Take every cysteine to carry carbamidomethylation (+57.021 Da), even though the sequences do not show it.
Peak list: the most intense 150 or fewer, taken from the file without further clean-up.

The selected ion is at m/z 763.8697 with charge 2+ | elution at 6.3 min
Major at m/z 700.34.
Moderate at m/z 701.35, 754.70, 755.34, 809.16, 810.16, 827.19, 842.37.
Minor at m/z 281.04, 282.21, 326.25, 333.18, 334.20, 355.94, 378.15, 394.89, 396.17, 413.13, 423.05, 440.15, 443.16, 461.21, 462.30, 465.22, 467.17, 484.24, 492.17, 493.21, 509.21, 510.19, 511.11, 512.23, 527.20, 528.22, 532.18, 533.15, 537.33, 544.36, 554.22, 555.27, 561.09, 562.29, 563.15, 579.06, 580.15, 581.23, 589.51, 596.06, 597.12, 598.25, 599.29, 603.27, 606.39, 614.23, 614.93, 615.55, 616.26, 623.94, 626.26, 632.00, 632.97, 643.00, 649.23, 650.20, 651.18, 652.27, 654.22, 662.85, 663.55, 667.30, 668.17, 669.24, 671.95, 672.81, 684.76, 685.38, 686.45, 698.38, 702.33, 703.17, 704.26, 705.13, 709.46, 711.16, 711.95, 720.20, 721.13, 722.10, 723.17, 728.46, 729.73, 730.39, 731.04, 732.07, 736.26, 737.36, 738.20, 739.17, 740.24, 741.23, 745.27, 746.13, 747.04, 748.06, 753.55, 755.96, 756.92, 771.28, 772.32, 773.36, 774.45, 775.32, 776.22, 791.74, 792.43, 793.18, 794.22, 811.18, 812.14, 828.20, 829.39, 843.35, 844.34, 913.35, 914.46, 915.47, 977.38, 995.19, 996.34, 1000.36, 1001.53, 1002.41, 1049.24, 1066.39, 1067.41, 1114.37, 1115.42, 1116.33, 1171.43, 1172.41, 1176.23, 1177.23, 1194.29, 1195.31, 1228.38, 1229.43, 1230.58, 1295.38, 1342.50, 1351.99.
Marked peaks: 333.18: y3, 461.21: y4, 532.18: y5, 700.34: y7, 771.28: y8, 842.37: y9, 913.35: y10, 1000.36: y11, 1114.37: y12, 1171.43: y13, 671.95: y15 2+, 720.20: y16 2+, 527.20: b6, 614.23: b7, 827.19: b10, 1066.39: b13, 1194.29: b14, 509.21: b6-H2O, 510.19: b6-NH3, 596.06: b7-H2O, 597.12: b7-NH3, 668.17: b8-NH3, 738.20: b9-H2O, 739.17: b9-NH3, 809.16: b10-H2O, 810.16: b10-NH3, 754.70: prec-H2O 2+, 462.30: y4 M+1, 511.11: b6-NH3 M+1, 528.22: b6 M+1, 533.15: y5 M+1, 598.25: b7-NH3 M+1, 669.24: b8-NH3 M+1, 701.35: y7 M+1, 740.24: b9-NH3 M+1, 772.32: y8 M+1, 811.18: b10-NH3 M+1, 828.20: b10 M+1, 843.35: y9 M+1, 914.46: y10 M+1, 1001.53: y11 M+1, 1067.41: b13 M+1, 1115.42: y12 M+1, 1172.41: y13 M+1, 1195.31: b14 M+1
Potential peptides: {"SPNGGNSAAAPAAQTGR": 0.99}
Mass error: +1.0 ppm; Intensity explained: 63%; Source protein: Protein HflC (hflC, A0A2N4TLY4); Order not fixed by the main ion series: N3-G4, P11-A12, T15-R17

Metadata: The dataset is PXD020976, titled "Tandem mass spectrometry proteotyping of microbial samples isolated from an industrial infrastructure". Digestion protease: trypsin. The instrument used was LTQ Orbitrap. Expect fragment mass errors of up to 0.5 m/z.